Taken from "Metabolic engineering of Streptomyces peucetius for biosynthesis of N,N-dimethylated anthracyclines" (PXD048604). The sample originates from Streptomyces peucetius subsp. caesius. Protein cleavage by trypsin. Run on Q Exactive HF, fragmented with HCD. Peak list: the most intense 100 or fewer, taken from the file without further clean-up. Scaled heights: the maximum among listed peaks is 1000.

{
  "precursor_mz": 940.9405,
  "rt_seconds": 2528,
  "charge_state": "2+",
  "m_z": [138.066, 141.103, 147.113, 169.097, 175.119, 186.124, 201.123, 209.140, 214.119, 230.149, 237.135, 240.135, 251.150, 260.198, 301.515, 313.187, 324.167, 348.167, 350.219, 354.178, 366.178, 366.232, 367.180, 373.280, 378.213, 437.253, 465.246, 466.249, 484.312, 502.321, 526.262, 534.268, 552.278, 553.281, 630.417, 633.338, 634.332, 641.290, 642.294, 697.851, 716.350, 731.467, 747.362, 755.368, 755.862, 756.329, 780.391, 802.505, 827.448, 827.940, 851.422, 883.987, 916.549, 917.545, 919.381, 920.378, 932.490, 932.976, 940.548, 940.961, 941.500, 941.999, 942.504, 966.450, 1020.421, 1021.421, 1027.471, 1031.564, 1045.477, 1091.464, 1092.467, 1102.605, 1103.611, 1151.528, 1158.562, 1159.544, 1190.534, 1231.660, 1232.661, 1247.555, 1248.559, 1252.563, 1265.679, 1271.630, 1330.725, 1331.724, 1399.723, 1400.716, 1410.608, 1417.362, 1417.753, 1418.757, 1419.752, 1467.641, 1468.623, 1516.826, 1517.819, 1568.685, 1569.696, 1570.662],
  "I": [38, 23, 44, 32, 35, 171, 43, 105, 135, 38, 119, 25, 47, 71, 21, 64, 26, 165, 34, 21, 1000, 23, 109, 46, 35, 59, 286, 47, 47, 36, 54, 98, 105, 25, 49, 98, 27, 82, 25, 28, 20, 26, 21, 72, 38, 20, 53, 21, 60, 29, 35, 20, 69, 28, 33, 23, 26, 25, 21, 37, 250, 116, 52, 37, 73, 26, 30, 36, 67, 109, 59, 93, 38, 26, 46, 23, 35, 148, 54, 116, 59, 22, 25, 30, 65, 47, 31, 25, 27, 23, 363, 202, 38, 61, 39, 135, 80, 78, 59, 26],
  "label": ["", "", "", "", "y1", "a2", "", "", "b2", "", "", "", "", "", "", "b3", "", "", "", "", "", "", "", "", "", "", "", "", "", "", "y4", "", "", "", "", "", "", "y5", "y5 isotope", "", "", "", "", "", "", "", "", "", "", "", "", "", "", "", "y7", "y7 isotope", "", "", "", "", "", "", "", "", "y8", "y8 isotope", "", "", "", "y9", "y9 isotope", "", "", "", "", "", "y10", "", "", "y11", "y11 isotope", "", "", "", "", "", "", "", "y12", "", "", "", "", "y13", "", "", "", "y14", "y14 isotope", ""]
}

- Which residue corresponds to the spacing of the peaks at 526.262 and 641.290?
  A gap of 115.028 fits aspartate (D), residue mass 115.027.

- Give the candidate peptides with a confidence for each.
  NVVTGYGVATYDDYTSR
Match confidence: 99%
Another precursor seems to contribute: DLHVSVEADNATKEILK [z=2] - 147.113 y1, 260.198 y2, 366.178 b3, 373.280 y3, 465.246 b4, 502.321 y4, 552.278 b5, 630.417 y5, 731.467 y6, 780.391 b7, 802.505 y7, 851.422 b8, 916.549 y8, 966.450 b9, 1102.605 y10, 1151.528 b11, 1231.660 y11, 1330.725 y12, 1417.753 y13, 1516.826 y14